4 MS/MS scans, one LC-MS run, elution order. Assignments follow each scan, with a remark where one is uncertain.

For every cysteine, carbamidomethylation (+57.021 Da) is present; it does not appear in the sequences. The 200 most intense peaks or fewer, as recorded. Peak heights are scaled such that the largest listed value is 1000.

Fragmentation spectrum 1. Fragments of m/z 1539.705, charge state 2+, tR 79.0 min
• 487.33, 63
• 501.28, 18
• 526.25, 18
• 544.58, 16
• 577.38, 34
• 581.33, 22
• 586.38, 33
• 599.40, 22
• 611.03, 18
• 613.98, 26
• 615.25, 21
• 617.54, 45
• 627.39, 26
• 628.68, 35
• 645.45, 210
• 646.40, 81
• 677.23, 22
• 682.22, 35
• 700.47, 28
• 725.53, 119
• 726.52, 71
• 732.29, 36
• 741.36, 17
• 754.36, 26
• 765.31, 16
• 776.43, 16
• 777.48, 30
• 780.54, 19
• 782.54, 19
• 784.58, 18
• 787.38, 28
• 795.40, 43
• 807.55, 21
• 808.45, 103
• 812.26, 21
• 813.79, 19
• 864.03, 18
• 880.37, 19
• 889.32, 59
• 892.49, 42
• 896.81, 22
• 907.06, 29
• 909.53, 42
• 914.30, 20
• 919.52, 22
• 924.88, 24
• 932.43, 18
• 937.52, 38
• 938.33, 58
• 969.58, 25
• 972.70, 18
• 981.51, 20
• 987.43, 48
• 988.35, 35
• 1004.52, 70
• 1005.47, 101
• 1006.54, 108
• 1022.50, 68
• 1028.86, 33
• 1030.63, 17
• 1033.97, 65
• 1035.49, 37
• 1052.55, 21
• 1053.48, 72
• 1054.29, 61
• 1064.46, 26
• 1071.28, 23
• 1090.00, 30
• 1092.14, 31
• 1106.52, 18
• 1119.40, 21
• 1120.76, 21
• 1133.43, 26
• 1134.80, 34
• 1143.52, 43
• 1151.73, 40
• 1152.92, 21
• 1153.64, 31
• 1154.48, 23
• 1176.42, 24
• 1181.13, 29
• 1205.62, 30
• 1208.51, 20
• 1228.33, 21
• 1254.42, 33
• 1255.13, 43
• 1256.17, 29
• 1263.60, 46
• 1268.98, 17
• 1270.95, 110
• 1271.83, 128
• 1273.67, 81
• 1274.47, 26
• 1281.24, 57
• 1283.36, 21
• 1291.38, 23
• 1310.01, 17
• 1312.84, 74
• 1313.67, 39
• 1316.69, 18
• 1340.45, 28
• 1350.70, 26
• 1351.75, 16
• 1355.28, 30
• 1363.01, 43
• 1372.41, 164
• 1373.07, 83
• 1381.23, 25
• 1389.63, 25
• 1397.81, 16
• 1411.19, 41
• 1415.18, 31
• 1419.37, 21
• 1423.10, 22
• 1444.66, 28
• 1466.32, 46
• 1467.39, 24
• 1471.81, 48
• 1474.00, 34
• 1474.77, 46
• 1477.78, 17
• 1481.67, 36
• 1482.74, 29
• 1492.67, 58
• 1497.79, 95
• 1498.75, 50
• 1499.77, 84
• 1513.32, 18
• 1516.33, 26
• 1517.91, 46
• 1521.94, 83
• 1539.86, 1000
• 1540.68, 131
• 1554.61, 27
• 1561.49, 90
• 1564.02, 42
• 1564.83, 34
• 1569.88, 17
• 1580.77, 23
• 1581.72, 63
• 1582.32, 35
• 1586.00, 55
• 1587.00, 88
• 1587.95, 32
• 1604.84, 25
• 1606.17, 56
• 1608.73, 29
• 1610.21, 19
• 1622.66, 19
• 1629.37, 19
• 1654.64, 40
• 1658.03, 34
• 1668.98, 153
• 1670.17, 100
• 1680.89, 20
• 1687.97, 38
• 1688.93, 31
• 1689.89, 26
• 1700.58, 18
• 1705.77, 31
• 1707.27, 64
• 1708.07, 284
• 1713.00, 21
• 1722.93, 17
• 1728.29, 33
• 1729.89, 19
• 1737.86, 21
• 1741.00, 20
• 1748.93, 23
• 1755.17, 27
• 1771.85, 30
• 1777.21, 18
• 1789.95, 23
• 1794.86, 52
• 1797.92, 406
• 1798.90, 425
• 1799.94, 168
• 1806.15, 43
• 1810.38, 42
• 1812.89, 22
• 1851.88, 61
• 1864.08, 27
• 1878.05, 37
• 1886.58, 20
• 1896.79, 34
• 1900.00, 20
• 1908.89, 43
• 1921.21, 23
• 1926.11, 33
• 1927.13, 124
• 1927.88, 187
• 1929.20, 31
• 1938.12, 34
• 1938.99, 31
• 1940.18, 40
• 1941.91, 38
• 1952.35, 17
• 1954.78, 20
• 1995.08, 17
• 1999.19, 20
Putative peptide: QVFSDGFQIEEPDSWMEDEYPFIIR isolated at M+1
How sure: 0.99
Competing matches: none
Matched peaks:
- y(5), 645.45
- y(6), 808.45
- y(7), 937.52
- y(8), 1052.55
- y(10), 1312.84
- y(12), 1586.00
- y(14), 1797.92
- y(15), 1927.13
- b(5), 577.38
- b(8), 909.53
- b(9), 1022.50
- b(10), 1151.73
- b(13), 1492.67
- b(16), 1896.79
- y(7)-H2O, 919.52
- y(8)-NH3, 1035.49
- y(11)-NH3, 1481.67
- y(15)-H2O, 1908.89
- b(8)-NH3, 892.49
- b(9)-H2O, 1004.52
- b(9)-NH3, 1005.47
- b(11)-NH3, 1263.60
- b(13)-H2O, 1474.77
- y(5) 13C, 646.40
- b(10) 13C, 1152.92
- y(10) 13C, 1313.67
- y(11)-NH3 13C, 1482.74
- y(14) 13C, 1798.90

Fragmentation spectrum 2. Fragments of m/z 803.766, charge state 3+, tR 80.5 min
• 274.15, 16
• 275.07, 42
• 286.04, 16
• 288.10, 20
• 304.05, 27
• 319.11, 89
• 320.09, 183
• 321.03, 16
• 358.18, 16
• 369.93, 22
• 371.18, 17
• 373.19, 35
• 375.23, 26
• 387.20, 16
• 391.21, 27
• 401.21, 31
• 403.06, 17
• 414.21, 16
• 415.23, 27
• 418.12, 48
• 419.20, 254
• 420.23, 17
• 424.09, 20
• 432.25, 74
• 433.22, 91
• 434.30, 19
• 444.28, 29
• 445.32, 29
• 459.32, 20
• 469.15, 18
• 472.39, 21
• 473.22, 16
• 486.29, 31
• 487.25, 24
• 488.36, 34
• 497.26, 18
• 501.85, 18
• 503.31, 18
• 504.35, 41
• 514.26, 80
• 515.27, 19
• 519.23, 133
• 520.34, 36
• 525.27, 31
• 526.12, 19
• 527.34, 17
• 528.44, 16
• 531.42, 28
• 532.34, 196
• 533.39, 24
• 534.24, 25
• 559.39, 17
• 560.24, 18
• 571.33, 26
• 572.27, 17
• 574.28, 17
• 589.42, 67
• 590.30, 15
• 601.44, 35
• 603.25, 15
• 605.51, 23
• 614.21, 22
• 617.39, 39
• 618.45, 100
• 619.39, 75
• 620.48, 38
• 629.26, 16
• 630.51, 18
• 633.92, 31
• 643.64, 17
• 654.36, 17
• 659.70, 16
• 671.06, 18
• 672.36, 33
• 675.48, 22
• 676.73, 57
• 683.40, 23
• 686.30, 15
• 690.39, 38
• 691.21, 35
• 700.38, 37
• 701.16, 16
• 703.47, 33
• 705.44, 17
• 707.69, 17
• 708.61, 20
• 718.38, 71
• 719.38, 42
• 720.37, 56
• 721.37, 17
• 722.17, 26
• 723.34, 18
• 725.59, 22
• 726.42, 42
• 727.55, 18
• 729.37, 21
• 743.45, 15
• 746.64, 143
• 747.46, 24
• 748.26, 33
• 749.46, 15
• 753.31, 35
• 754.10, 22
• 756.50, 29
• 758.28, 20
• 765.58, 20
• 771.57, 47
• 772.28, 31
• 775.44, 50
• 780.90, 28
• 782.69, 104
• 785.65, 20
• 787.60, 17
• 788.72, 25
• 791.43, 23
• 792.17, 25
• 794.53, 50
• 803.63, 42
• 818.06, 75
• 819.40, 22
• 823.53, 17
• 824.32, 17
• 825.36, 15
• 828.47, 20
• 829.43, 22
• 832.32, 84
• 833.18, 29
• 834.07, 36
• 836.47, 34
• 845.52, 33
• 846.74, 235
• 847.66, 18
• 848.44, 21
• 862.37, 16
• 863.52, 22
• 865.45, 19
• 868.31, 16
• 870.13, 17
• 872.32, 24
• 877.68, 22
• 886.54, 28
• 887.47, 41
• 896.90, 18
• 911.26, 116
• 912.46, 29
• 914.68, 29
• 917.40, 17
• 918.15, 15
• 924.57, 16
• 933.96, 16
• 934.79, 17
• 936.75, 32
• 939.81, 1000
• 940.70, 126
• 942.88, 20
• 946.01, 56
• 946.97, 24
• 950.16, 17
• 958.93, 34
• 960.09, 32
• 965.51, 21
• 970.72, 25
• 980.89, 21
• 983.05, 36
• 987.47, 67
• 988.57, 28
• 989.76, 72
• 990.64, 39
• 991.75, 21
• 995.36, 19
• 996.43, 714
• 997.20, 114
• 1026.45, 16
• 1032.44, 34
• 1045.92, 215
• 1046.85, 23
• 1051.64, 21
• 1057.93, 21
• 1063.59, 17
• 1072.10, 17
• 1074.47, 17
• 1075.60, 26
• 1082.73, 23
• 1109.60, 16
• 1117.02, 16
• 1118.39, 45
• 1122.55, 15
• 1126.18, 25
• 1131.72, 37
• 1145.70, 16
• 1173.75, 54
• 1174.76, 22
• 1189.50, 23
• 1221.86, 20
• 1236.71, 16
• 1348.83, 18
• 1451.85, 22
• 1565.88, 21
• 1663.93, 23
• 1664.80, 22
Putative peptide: N[Deamidated]GFVLGEGAAILVLETLEHAQAR
How sure: 0.85
Competing matches: none
Matched peaks:
- y(14)++, 782.69
- y(16)++, 846.74
- y(17)++, 911.26
- y(18)++, 939.81
- y(19)++, 996.43
- y(20)++, 1045.92
- y(21)+++, 746.64
- b(3), 320.09
- b(4), 419.20
- b(5), 532.34
- b(6), 589.42
- b(7), 718.38
- b(8), 775.44
- b(5)-H2O, 514.26
- b(4) 13C, 420.23
- b(5)-H2O 13C, 515.27
- b(5) 13C, 533.39
- b(6) 13C, 590.30
- b(7) 13C, 719.38

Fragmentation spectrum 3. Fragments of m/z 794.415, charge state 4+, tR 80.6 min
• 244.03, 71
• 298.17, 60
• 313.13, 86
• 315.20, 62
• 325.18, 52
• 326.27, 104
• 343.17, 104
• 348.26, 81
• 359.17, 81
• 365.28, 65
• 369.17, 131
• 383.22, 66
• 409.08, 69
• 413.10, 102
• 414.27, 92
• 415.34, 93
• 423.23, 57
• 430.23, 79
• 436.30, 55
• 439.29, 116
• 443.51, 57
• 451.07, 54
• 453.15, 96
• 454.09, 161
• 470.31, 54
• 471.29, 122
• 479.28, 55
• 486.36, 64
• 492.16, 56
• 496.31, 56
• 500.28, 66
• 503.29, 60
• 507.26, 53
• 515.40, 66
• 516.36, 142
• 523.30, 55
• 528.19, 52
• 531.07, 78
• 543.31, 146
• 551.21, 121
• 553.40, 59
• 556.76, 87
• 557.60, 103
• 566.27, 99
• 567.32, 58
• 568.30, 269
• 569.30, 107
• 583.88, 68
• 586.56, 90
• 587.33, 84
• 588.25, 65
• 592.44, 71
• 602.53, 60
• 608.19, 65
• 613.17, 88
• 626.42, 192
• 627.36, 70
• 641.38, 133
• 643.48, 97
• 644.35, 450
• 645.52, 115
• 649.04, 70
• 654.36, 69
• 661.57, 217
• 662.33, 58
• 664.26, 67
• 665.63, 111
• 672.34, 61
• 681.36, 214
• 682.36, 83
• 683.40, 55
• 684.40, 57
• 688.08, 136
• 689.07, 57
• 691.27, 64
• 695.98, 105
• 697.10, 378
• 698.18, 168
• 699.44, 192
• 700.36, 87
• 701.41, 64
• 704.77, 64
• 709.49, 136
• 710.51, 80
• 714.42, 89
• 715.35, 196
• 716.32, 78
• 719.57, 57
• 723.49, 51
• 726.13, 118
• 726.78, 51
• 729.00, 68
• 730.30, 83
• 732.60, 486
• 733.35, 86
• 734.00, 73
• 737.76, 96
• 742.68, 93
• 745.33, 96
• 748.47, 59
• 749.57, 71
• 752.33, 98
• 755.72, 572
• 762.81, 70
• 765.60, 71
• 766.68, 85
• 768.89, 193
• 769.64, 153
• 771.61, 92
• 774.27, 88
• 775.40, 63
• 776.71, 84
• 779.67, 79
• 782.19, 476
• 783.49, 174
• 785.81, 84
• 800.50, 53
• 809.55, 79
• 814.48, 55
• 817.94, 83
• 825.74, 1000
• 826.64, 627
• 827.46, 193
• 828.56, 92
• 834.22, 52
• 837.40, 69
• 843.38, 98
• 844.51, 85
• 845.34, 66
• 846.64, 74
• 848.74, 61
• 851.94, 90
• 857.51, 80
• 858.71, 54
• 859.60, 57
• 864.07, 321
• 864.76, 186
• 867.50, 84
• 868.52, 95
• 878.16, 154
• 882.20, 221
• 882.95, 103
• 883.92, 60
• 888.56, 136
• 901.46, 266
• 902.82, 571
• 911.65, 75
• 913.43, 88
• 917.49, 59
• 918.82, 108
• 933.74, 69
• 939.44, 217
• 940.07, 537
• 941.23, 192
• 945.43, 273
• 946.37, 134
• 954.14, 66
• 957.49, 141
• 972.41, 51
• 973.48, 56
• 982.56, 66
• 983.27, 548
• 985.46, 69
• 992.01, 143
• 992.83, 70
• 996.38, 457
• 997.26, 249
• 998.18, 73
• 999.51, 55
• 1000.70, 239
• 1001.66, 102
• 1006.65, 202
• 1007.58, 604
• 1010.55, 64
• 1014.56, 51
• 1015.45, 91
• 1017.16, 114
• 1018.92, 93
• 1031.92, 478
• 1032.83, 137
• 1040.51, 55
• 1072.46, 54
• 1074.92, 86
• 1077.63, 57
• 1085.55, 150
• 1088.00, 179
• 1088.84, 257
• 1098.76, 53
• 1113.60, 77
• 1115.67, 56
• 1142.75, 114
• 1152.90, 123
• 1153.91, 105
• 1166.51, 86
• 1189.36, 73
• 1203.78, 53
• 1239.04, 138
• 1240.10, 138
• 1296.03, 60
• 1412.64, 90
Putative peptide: GVAN[Deamidated]QDLTAELALDLSVAAAHVLGEAGAFGHR
How sure: 0.75
Competing matches: GVANQ[Deamidated]DLTAELALDLSVAAAHVLGEAGAFGHR, 0.15
Same sequence; the site is what is uncertain.
Matched peaks (first sequence):
- y(3), 369.17
- y(4), 516.36
- y(6), 644.35
- y(7), 715.35
- y(9), 901.46
- y(10), 1014.56
- y(14)++, 697.10
- y(15)++, 732.60
- y(16)++, 782.19
- y(17)++, 825.74
- y(18)++, 882.20
- y(20)++, 996.38
- y(23)++, 1152.90
- y(26)+++, 864.07
- y(29)+++, 983.27
- b(4), 343.17
- b(5), 471.29
- b(7), 699.44
- b(8), 800.50
- b(14), 1412.64
- b(6)-H2O, 568.30
- b(7)-H2O, 681.36
- y(21)++ or b(21)++, 1031.92
- b(12)-H2O or b(24)++, 1166.51
- b(6)-H2O 13C, 569.30
- y(6) 13C, 645.52
- b(7)-H2O 13C, 682.36
- b(7) 13C, 700.36
- y(7) 13C, 716.32

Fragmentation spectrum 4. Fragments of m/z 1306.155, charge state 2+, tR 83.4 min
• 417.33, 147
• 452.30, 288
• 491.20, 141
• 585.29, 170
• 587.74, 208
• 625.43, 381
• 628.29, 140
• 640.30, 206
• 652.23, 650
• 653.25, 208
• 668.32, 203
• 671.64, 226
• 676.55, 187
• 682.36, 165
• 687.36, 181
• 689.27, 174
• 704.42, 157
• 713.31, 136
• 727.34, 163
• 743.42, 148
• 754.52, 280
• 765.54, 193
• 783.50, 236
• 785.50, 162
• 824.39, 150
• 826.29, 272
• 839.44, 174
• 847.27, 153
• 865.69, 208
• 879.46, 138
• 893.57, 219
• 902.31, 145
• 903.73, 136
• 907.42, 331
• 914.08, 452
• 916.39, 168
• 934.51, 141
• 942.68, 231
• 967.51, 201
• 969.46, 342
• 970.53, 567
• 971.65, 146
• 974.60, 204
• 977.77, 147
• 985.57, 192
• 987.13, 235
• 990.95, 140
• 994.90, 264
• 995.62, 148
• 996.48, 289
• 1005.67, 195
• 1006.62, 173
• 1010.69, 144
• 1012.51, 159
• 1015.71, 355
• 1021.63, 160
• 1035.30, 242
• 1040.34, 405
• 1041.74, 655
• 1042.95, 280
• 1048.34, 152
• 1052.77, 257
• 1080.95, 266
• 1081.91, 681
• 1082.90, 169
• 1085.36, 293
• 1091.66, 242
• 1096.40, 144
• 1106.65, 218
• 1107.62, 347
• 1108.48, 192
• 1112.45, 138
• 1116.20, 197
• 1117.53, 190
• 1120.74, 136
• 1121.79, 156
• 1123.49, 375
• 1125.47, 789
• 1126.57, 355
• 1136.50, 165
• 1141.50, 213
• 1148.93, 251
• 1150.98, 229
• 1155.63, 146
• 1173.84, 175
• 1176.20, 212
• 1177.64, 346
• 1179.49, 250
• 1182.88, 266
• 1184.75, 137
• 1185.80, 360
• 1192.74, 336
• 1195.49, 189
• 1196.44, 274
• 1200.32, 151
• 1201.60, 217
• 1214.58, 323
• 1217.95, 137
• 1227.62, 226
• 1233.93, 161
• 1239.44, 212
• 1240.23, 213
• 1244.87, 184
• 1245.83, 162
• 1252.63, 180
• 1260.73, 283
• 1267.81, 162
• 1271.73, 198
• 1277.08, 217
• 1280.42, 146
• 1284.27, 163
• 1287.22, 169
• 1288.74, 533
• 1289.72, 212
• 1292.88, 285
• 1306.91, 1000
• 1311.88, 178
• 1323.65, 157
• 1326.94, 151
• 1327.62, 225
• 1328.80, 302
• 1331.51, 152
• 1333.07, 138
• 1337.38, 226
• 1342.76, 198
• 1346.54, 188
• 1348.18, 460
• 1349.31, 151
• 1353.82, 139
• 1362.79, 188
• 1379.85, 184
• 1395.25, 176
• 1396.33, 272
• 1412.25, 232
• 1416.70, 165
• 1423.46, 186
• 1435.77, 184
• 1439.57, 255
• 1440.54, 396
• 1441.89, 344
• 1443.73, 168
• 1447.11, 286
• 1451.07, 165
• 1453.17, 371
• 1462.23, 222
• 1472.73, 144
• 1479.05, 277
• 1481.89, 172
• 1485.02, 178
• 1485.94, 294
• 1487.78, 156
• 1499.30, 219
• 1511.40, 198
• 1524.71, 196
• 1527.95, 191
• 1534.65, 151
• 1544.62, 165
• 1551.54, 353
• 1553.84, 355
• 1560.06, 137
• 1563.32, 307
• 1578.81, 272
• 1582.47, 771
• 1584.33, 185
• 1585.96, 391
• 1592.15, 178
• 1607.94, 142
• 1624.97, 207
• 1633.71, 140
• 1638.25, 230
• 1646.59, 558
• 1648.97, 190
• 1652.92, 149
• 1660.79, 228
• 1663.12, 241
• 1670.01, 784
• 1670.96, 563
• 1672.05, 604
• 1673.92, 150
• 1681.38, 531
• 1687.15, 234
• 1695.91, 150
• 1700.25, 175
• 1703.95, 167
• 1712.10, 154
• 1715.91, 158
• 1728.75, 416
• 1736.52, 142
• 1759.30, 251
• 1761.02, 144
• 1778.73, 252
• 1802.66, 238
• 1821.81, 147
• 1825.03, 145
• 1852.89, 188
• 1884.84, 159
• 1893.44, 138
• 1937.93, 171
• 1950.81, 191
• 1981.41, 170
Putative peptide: QLGIGYANLGALLMAQ[Deamidated]GLGYDSDGGR
How sure: 0.90
Competing matches: none
Matched peaks:
- y(5), 491.20
- y(8), 826.29
- y(10), 996.48
- y(11), 1125.47
- y(12), 1196.44
- y(13), 1327.62
- y(14), 1440.54
- y(15), 1553.84
- y(24)++, 1185.80
- b(5)-NH3, 452.30
- b(10)-H2O, 969.46
- b(10)-NH3, 970.53
- b(10)-NH3 13C, 971.65
- y(11) 13C, 1126.57

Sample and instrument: The specimen is from Cutibacterium granulosum DSM 20700. Digestion enzyme: trypsin. The spectra come from Orbitrap Fusion Lumos, and fragmentation was by CID. Fragment tolerance: 0.5 m/z.